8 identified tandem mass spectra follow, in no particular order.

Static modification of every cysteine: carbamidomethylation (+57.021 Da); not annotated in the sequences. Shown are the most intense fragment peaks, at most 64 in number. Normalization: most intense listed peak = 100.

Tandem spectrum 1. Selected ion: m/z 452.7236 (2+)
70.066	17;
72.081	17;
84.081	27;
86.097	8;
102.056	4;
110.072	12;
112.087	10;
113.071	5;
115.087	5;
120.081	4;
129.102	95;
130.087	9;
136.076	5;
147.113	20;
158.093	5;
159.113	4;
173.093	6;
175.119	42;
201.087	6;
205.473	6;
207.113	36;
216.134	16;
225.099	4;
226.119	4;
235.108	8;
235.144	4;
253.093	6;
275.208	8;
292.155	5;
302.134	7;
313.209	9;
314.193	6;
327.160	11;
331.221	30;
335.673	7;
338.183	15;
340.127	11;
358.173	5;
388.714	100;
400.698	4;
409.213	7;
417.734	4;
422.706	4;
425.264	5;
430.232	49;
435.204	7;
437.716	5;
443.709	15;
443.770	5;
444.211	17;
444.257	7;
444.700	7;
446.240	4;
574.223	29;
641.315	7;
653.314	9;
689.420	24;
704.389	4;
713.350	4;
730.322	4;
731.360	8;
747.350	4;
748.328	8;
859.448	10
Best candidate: SFSHDRR - very high, 99%
Error: +1.7 ppm
Backbone bonds with an ion: 6 of 6
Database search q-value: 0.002
Source protein: Periphilin-1 (PPHLN1, Q8NEY8)
Fragment assignments:
70.066	17 "unassigned";
72.081	17 "unassigned";
84.081	27 "unassigned";
86.097	8 "unassigned";
102.056	4 "unassigned";
110.072	12 "H immonium";
112.087	10 "R-NH3 immonium";
113.071	5 "unassigned";
115.087	5 "unassigned";
120.081	4 "F immonium";
129.102	95 "unassigned";
130.087	9 "unassigned";
136.076	5 "unassigned";
147.113	20 "unassigned";
158.093	5 "y1-NH3";
159.113	4 "unassigned";
173.093	6 "unassigned";
175.119	42 "y1";
201.087	6 "unassigned";
205.473	6 "unassigned";
207.113	36 "a2";
216.134	16 "unassigned";
225.099	4 "unassigned";
226.119	4 "unassigned";
235.108	8 "b2";
235.144	4 "unassigned";
253.093	6 "unassigned";
275.208	8 "unassigned";
292.155	5 "y4^2";
302.134	7 "unassigned";
313.209	9 "y2-H2O";
314.193	6 "y2-NH3";
327.160	11 "y5-NH3^2";
331.221	30 "y2";
335.673	7 "y5^2";
338.183	15 "unassigned";
340.127	11 "int SHD";
358.173	5 "unassigned";
388.714	100 "unassigned";
400.698	4 "y6-NH3^2";
409.213	7 "y6^2";
417.734	4 "unassigned";
422.706	4 "unassigned";
425.264	5 "unassigned";
430.232	49 "unassigned";
435.204	7 "unassigned";
437.716	5 "unassigned";
443.709	15 "precursor-H2O^2";
443.770	5 "unassigned";
444.211	17 "precursor-NH3^2";
444.257	7 "unassigned";
444.700	7 "unassigned";
446.240	4 "y3";
574.223	29 "b5";
641.315	7 "unassigned";
653.314	9 "y5-NH3";
689.420	24 "unassigned";
704.389	4 "unassigned";
713.350	4 "unassigned";
730.322	4 "b6";
731.360	8 "unassigned";
747.350	4 "unassigned";
748.328	8 "unassigned";
859.448	10 "unassigned"

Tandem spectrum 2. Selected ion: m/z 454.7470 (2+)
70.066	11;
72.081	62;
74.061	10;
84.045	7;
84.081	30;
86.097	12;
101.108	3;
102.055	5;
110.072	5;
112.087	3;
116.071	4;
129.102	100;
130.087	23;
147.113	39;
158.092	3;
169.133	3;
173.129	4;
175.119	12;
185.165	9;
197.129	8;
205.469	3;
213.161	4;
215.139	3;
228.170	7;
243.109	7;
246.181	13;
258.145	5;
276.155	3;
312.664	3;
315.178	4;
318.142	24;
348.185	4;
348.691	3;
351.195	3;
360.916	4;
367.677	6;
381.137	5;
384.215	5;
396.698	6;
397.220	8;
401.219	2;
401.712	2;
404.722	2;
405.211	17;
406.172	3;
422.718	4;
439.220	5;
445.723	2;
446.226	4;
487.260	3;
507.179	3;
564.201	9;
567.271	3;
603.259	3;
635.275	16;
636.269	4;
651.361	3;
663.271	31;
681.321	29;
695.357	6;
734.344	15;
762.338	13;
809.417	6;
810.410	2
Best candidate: VKNQYEK - very high, 99%
Error: +3.4 ppm
Backbone bonds with an ion: 6 of 6
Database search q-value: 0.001
Source protein: Eukaryotic translation initiation factor 5B (EIF5B, O60841)
Fragment assignments:
70.066	11 "unassigned";
72.081	62 "V immonium";
74.061	10 "unassigned";
84.045	7 "E-H2O immonium";
84.081	30 "K-NH3 immonium";
86.097	12 "unassigned";
101.108	3 "K immonium";
102.055	5 "E immonium";
110.072	5 "unassigned";
112.087	3 "unassigned";
116.071	4 "unassigned";
129.102	100 "y1-H2O";
130.087	23 "y1-NH3";
147.113	39 "y1";
158.092	3 "unassigned";
169.133	3 "unassigned";
173.129	4 "unassigned";
175.119	12 "unassigned";
185.165	9 "unassigned";
197.129	8 "unassigned";
205.469	3 "unassigned";
213.161	4 "unassigned";
215.139	3 "unassigned";
228.170	7 "b2";
243.109	7 "unassigned";
246.181	13 "unassigned";
258.145	5 "y2-H2O";
276.155	3 "y2";
312.664	3 "unassigned";
315.178	4 "unassigned";
318.142	24 "unassigned";
348.185	4 "unassigned";
348.691	3 "unassigned";
351.195	3 "unassigned";
360.916	4 "unassigned";
367.677	6 "unassigned";
381.137	5 "unassigned";
384.215	5 "unassigned";
396.698	6 "y6-NH3^2";
397.220	8 "unassigned";
401.219	2 "unassigned";
401.712	2 "unassigned";
404.722	2 "unassigned";
405.211	17 "y6^2";
406.172	3 "int NQY";
422.718	4 "unassigned";
439.220	5 "y3";
445.723	2 "unassigned";
446.226	4 "unassigned";
487.260	3 "unassigned";
507.179	3 "unassigned";
564.201	9 "unassigned";
567.271	3 "y4";
603.259	3 "unassigned";
635.275	16 "unassigned";
636.269	4 "unassigned";
651.361	3 "unassigned";
663.271	31 "unassigned";
681.321	29 "y5";
695.357	6 "unassigned";
734.344	15 "unassigned";
762.338	13 "unassigned";
809.417	6 "y6";
810.410	2 "unassigned"

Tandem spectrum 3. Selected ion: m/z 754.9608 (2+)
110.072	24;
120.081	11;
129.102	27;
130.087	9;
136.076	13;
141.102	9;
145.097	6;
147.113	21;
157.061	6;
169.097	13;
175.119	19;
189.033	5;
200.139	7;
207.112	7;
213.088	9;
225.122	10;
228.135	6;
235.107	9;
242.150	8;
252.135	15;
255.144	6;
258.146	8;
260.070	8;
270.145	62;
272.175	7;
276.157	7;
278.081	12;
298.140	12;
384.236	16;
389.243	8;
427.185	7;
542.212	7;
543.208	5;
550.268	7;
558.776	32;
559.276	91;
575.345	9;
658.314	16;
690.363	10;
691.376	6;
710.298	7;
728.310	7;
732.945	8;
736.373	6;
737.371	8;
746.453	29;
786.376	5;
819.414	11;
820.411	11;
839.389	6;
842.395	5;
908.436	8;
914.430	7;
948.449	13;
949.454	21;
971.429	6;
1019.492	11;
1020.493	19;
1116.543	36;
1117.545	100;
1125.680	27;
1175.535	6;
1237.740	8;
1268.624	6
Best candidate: GAVRPTAFKPVLPR - high, 90%
Error: +5.5 ppm
Backbone bonds with an ion: 4 of 13
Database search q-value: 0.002
Source protein: Leucine zipper putative tumor suppressor 1 (LZTS1, Q9Y250)
Fragment assignments:
110.072	24 "unassigned";
120.081	11 "F immonium";
129.102	27 "unassigned";
130.087	9 "unassigned";
136.076	13 "unassigned";
141.102	9 "unassigned";
145.097	6 "unassigned";
147.113	21 "unassigned";
157.061	6 "unassigned";
169.097	13 "unassigned";
175.119	19 "y1";
189.033	5 "unassigned";
200.139	7 "a3";
207.112	7 "unassigned";
213.088	9 "unassigned";
225.122	10 "unassigned";
228.135	6 "b3";
235.107	9 "unassigned";
242.150	8 "unassigned";
252.135	15 "unassigned";
255.144	6 "y2-NH3";
258.146	8 "unassigned";
260.070	8 "unassigned";
270.145	62 "unassigned";
272.175	7 "y2";
276.157	7 "unassigned";
278.081	12 "unassigned";
298.140	12 "unassigned";
384.236	16 "b4";
389.243	8 "unassigned";
427.185	7 "unassigned";
542.212	7 "unassigned";
543.208	5 "unassigned";
550.268	7 "unassigned";
558.776	32 "unassigned";
559.276	91 "unassigned";
575.345	9 "unassigned";
658.314	16 "unassigned";
690.363	10 "unassigned";
691.376	6 "unassigned";
710.298	7 "unassigned";
728.310	7 "unassigned";
732.945	8 "unassigned";
736.373	6 "unassigned";
737.371	8 "unassigned";
746.453	29 "unassigned";
786.376	5 "unassigned";
819.414	11 "unassigned";
820.411	11 "unassigned";
839.389	6 "unassigned";
842.395	5 "unassigned";
908.436	8 "unassigned";
914.430	7 "unassigned";
948.449	13 "unassigned";
949.454	21 "unassigned";
971.429	6 "unassigned";
1019.492	11 "unassigned";
1020.493	19 "unassigned";
1116.543	36 "unassigned";
1117.545	100 "unassigned";
1125.680	27 "y10";
1175.535	6 "unassigned";
1237.740	8 "b12";
1268.624	6 "unassigned"

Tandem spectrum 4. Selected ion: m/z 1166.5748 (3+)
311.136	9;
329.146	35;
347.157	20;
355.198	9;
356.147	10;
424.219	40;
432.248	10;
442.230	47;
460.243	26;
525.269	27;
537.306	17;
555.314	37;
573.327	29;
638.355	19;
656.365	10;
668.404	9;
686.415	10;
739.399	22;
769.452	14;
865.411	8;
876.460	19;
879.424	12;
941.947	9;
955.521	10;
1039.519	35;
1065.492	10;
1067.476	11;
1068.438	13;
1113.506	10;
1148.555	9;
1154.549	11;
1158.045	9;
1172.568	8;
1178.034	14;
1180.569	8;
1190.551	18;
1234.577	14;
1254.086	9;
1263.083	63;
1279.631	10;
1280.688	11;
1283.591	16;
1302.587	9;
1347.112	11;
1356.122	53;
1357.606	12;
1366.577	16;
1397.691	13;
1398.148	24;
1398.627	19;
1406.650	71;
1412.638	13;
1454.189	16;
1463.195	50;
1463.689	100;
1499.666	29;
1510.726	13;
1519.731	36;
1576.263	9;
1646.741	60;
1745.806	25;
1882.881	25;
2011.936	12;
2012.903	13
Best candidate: SSATLLLTWGLEDVEHVFSEEDYHTLTNYK - very high, 99%
Error: +10.0 ppm
Backbone bonds with an ion: 23 of 29
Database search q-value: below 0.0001
Source protein: Chromodomain-helicase-DNA-binding protein 3 (CHD3, Q12873)
Fragment assignments:
311.136	9 "unassigned";
329.146	35 "b4-H2O";
347.157	20 "b4";
355.198	9 "unassigned";
356.147	10 "unassigned";
424.219	40 "y3";
432.248	10 "a5";
442.230	47 "b5-H2O";
460.243	26 "b5";
525.269	27 "y4";
537.306	17 "unassigned";
555.314	37 "b6-H2O";
573.327	29 "b6";
638.355	19 "y5";
656.365	10 "unassigned";
668.404	9 "b7-H2O";
686.415	10 "b7";
739.399	22 "y6";
769.452	14 "b8-H2O";
865.411	8 "unassigned";
876.460	19 "y7";
879.424	12 "unassigned";
941.947	9 "y15^2";
955.521	10 "b9-H2O";
1039.519	35 "y8";
1065.492	10 "unassigned";
1067.476	11 "unassigned";
1068.438	13 "unassigned";
1113.506	10 "y18^2";
1148.555	9 "unassigned";
1154.549	11 "y9";
1158.045	9 "unassigned";
1172.568	8 "b21^2";
1178.034	14 "y19^2";
1180.569	8 "unassigned";
1190.551	18 "unassigned";
1234.577	14 "y20^2";
1254.086	9 "y21-H2O^2";
1263.083	63 "y21^2";
1279.631	10 "unassigned";
1280.688	11 "unassigned";
1283.591	16 "y10";
1302.587	9 "unassigned";
1347.112	11 "y22-H2O^2";
1356.122	53 "y22^2";
1357.606	12 "unassigned";
1366.577	16 "unassigned";
1397.691	13 "unassigned";
1398.148	24 "y23-NH3^2";
1398.627	19 "unassigned";
1406.650	71 "y23^2";
1412.638	13 "y11";
1454.189	16 "y24-H2O^2";
1463.195	50 "y24^2";
1463.689	100 "y24^2 M+1";
1499.666	29 "y12";
1510.726	13 "y25-H2O^2";
1519.731	36 "y25^2";
1576.263	9 "y26^2";
1646.741	60 "y13";
1745.806	25 "y14";
1882.881	25 "y15";
2011.936	12 "y16";
2012.903	13 "unassigned"

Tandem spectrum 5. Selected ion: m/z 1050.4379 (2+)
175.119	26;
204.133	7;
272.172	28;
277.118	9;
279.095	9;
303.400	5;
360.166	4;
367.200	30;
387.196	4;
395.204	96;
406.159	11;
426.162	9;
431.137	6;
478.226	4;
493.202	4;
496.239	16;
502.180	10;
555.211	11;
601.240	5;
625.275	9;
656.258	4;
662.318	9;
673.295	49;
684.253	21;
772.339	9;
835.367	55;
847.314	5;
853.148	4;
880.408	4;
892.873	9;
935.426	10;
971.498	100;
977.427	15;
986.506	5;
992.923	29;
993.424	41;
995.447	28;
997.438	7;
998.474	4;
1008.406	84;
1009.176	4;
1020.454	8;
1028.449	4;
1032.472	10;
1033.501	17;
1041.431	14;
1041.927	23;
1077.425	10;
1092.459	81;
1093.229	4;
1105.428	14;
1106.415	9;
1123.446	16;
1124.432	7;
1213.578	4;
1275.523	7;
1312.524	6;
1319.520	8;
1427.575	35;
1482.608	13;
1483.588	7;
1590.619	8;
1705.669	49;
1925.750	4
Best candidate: DAEDAVYGRDGYDYDGYR - very high, 99%
Error: +5.1 ppm
Backbone bonds with an ion: 12 of 17
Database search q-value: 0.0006
Source protein: Serine/arginine-rich splicing factor 1 (SRSF1, Q07955)
Fragment assignments:
175.119	26 "y1";
204.133	7 "unassigned";
272.172	28 "unassigned";
277.118	9 "unassigned";
279.095	9 "int YD";
303.400	5 "unassigned";
360.166	4 "unassigned";
367.200	30 "unassigned";
387.196	4 "unassigned";
395.204	96 "y3";
406.159	11 "unassigned";
426.162	9 "unassigned";
431.137	6 "b4";
478.226	4 "unassigned";
493.202	4 "y4-NH3";
496.239	16 "unassigned";
502.180	10 "b5";
555.211	11 "unassigned";
601.240	5 "b6";
625.275	9 "unassigned";
656.258	4 "y5-NH3";
662.318	9 "unassigned";
673.295	49 "y5";
684.253	21 "unassigned";
772.339	9 "unassigned";
835.367	55 "y14^2";
847.314	5 "unassigned";
853.148	4 "unassigned";
880.408	4 "unassigned";
892.873	9 "y15^2";
935.426	10 "unassigned";
971.498	100 "unassigned";
977.427	15 "b9";
986.506	5 "unassigned";
992.923	29 "y17^2";
993.424	41 "y17^2 M+1";
995.447	28 "unassigned";
997.438	7 "unassigned";
998.474	4 "unassigned";
1008.406	84 "y8";
1009.176	4 "unassigned";
1020.454	8 "unassigned";
1028.449	4 "unassigned";
1032.472	10 "unassigned";
1033.501	17 "unassigned";
1041.431	14 "precursor-H2O^2";
1041.927	23 "precursor-NH3^2";
1077.425	10 "unassigned";
1092.459	81 "b10";
1093.229	4 "unassigned";
1105.428	14 "y9-H2O";
1106.415	9 "y9-NH3";
1123.446	16 "y9";
1124.432	7 "unassigned";
1213.578	4 "unassigned";
1275.523	7 "unassigned";
1312.524	6 "b12";
1319.520	8 "y11-NH3";
1427.575	35 "b13";
1482.608	13 "y12-NH3";
1483.588	7 "unassigned";
1590.619	8 "b14";
1705.669	49 "b15";
1925.750	4 "b17"

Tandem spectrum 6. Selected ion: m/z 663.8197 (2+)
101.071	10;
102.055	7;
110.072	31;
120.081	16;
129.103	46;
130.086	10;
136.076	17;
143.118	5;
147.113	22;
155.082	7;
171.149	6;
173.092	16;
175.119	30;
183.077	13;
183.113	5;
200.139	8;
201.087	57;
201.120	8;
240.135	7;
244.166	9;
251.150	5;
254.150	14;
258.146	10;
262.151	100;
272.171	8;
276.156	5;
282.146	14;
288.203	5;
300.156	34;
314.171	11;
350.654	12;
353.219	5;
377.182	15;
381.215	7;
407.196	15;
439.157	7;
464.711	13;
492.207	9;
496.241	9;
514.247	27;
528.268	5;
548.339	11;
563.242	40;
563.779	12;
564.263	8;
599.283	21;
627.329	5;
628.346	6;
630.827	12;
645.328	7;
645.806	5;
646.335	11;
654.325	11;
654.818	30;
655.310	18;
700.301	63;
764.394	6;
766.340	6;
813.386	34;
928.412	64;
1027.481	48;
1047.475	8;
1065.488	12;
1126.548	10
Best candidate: EAVVDLHADDSR - very high, 99%
Error: +2.8 ppm
Backbone bonds with an ion: 10 of 11
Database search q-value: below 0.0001
Source protein: Apoptotic chromatin condensation inducer in the nucleus (ACIN1, Q9UKV3)
Fragment assignments:
101.071	10 "unassigned";
102.055	7 "a1";
110.072	31 "H immonium";
120.081	16 "unassigned";
129.103	46 "unassigned";
130.086	10 "unassigned";
136.076	17 "unassigned";
143.118	5 "unassigned";
147.113	22 "unassigned";
155.082	7 "unassigned";
171.149	6 "unassigned";
173.092	16 "a2";
175.119	30 "y1";
183.077	13 "b2-H2O";
183.113	5 "unassigned";
200.139	8 "unassigned";
201.087	57 "b2";
201.120	8 "unassigned";
240.135	7 "unassigned";
244.166	9 "unassigned";
251.150	5 "int LH";
254.150	14 "unassigned";
258.146	10 "unassigned";
262.151	100 "y2";
272.171	8 "unassigned";
276.156	5 "unassigned";
282.146	14 "b3-H2O";
288.203	5 "unassigned";
300.156	34 "b3";
314.171	11 "int VVD";
350.654	12 "y6^2";
353.219	5 "unassigned";
377.182	15 "y3";
381.215	7 "b4-H2O";
407.196	15 "y7^2";
439.157	7 "int HADD";
464.711	13 "y8^2";
492.207	9 "y4";
496.241	9 "b5-H2O";
514.247	27 "b5";
528.268	5 "unassigned";
548.339	11 "unassigned";
563.242	40 "y5";
563.779	12 "y10^2";
564.263	8 "unassigned";
599.283	21 "unassigned";
627.329	5 "b6";
628.346	6 "unassigned";
630.827	12 "unassigned";
645.328	7 "unassigned";
645.806	5 "unassigned";
646.335	11 "unassigned";
654.325	11 "unassigned";
654.818	30 "precursor-H2O^2";
655.310	18 "precursor-NH3^2";
700.301	63 "y6";
764.394	6 "b7";
766.340	6 "unassigned";
813.386	34 "y7";
928.412	64 "y8";
1027.481	48 "y9";
1047.475	8 "b10-H2O";
1065.488	12 "b10";
1126.548	10 "y10"

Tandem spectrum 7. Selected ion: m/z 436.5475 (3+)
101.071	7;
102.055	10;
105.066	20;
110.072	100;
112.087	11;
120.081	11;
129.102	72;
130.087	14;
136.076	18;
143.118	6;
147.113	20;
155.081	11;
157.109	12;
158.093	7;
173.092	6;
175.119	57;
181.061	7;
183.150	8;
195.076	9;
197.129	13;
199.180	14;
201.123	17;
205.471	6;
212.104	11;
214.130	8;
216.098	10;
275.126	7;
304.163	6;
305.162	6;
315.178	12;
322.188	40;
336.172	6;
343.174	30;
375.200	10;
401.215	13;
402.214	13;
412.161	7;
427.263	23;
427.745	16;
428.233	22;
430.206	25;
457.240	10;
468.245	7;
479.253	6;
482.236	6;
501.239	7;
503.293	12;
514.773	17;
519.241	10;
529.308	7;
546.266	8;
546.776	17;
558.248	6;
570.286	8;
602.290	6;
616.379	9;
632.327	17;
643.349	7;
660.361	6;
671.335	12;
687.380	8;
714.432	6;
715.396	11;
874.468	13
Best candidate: SQAM[+15.9949]EELKAER - very high, 99%
Error: +1.5 ppm
Backbone bonds with an ion: 7 of 10
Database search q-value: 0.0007
Source protein: RNA polymerase-associated protein RTF1 homolog (RTF1, Q92541)
Fragment assignments:
101.071	7 "Q immonium";
102.055	10 "E immonium";
105.066	20 "unassigned";
110.072	100 "unassigned";
112.087	11 "R-NH3 immonium";
120.081	11 "unassigned";
129.102	72 "unassigned";
130.087	14 "unassigned";
136.076	18 "unassigned";
143.118	6 "unassigned";
147.113	20 "unassigned";
155.081	11 "unassigned";
157.109	12 "y1-H2O";
158.093	7 "y1-NH3";
173.092	6 "unassigned";
175.119	57 "y1";
181.061	7 "unassigned";
183.150	8 "unassigned";
195.076	9 "unassigned";
197.129	13 "unassigned";
199.180	14 "unassigned";
201.123	17 "unassigned";
205.471	6 "unassigned";
212.104	11 "unassigned";
214.130	8 "unassigned";
216.098	10 "b2";
275.126	7 "unassigned";
304.163	6 "y2";
305.162	6 "unassigned";
315.178	12 "unassigned";
322.188	40 "unassigned";
336.172	6 "unassigned";
343.174	30 "unassigned";
375.200	10 "y3";
401.215	13 "unassigned";
402.214	13 "unassigned";
412.161	7 "unassigned";
427.263	23 "unassigned";
427.745	16 "unassigned";
428.233	22 "unassigned";
430.206	25 "unassigned";
457.240	10 "unassigned";
468.245	7 "unassigned";
479.253	6 "unassigned";
482.236	6 "unassigned";
501.239	7 "unassigned";
503.293	12 "y4";
514.773	17 "y9-CH4SO^2";
519.241	10 "unassigned";
529.308	7 "unassigned";
546.266	8 "unassigned";
546.776	17 "y9^2";
558.248	6 "unassigned";
570.286	8 "unassigned";
602.290	6 "y10-NH3^2";
616.379	9 "y5";
632.327	17 "unassigned";
643.349	7 "unassigned";
660.361	6 "unassigned";
671.335	12 "unassigned";
687.380	8 "unassigned";
714.432	6 "unassigned";
715.396	11 "unassigned";
874.468	13 "y7"

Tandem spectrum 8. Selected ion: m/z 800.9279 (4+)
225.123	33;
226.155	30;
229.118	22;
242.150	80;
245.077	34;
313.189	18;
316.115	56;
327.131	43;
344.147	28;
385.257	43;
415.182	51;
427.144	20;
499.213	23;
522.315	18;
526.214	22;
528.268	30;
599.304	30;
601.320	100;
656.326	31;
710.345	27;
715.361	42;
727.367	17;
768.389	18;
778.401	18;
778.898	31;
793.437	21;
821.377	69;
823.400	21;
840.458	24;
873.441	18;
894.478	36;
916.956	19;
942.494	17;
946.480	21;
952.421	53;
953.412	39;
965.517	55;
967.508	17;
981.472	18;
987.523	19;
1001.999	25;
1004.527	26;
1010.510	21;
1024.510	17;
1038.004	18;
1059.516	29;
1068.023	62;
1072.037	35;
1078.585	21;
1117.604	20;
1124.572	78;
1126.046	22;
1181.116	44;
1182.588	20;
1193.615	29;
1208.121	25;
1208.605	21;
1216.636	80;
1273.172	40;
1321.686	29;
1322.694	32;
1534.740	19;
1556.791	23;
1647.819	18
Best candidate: IQADEVIAILDQEQQGKHELNINPKDEL - high, 90%
Error: +14.5 ppm
Backbone bonds with an ion: 14 of 27
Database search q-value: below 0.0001
Source protein: Prolyl 3-hydroxylase 2 (P3H2, Q8IVL5)
Fragment assignments:
225.123	33 "b2-NH3";
226.155	30 "int PK";
229.118	22 "int EV";
242.150	80 "b2";
245.077	34 "int DE";
313.189	18 "b3";
316.115	56 "int ADE";
327.131	43 "unassigned";
344.147	28 "int DEV";
385.257	43 "unassigned";
415.182	51 "int ADEV";
427.144	20 "unassigned";
499.213	23 "unassigned";
522.315	18 "unassigned";
526.214	22 "unassigned";
528.268	30 "unassigned";
599.304	30 "unassigned";
601.320	100 "y5";
656.326	31 "b6";
710.345	27 "unassigned";
715.361	42 "y6";
727.367	17 "unassigned";
768.389	18 "unassigned";
778.401	18 "unassigned";
778.898	31 "unassigned";
793.437	21 "unassigned";
821.377	69 "unassigned";
823.400	21 "unassigned";
840.458	24 "b8";
873.441	18 "y15-NH3^2";
894.478	36 "unassigned";
916.956	19 "unassigned";
942.494	17 "y8";
946.480	21 "y16^2";
952.421	53 "unassigned";
953.412	39 "unassigned";
965.517	55 "unassigned";
967.508	17 "unassigned";
981.472	18 "unassigned";
987.523	19 "unassigned";
1001.999	25 "y17-NH3^2";
1004.527	26 "unassigned";
1010.510	21 "y17^2";
1024.510	17 "unassigned";
1038.004	18 "unassigned";
1059.516	29 "y18-NH3^2";
1068.023	62 "y18^2";
1072.037	35 "unassigned";
1078.585	21 "unassigned";
1117.604	20 "unassigned";
1124.572	78 "y19^2";
1126.046	22 "unassigned";
1181.116	44 "y20^2";
1182.588	20 "unassigned";
1193.615	29 "unassigned";
1208.121	25 "y21-NH3^2";
1208.605	21 "unassigned";
1216.636	80 "y21^2";
1273.172	40 "y22^2";
1321.686	29 "y11";
1322.694	32 "y23^2";
1534.740	19 "unassigned";
1556.791	23 "unassigned";
1647.819	18 "unassigned"

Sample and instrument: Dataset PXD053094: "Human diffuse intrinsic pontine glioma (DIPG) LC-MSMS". Organism(s): Homo sapiens. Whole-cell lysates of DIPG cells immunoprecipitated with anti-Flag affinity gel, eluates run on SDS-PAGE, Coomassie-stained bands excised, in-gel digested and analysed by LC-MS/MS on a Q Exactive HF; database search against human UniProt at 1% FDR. Recorded for this sample: material: anti-Flag immunoprecipitate from whole-cell lysate; extract: Flag affinity pull-down, SDS-PAGE gel bands. Cleaved with trypsin. Instrument and fragmentation method: Q Exactive HF, HCD.